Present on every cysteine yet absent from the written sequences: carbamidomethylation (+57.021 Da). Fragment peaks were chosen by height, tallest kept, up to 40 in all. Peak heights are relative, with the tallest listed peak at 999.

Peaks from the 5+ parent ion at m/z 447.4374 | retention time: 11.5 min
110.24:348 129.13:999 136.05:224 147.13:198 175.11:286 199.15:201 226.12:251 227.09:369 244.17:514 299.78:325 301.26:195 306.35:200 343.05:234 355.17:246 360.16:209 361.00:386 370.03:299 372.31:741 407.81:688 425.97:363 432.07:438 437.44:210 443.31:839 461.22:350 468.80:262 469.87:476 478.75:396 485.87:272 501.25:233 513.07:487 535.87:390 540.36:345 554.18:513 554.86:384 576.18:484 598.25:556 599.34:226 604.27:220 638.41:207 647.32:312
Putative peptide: GRKPSLDTDHVSQDVPEKPK, probability 0.99
Mods: none
Formula: C95H157N29O33
Calculated monoisotopic mass: 2232.1499 Da
Backbone bonds with an ion: 10 of 19
Stretches of unproven order: G1-D9, Q13-D14
Marked peaks:
mz,ion
129.13,y1-H2O
372.31,y3
598.25,y5
244.17,y2
554.18,b10++
513.07,b14+++
432.07,b12+++
110.24,immonium H
647.32,b12++
370.03,b10+++
485.87,b9++
226.12,y2-H2O
355.17,y3-NH3
501.25,y4
599.34,y5 M+1
604.27,b11++
638.41,b12-H2O++
147.13,y1

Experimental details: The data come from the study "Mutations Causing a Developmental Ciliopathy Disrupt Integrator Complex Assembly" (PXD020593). The study's record names Drosophila melanogaster and Homo sapiens. Recorded for this sample: strain: S2. The proteins were cleaved with trypsin. The data come from Orbitrap Fusion. Low-resolution MS/MS; allow 0.5 m/z on fragment masses.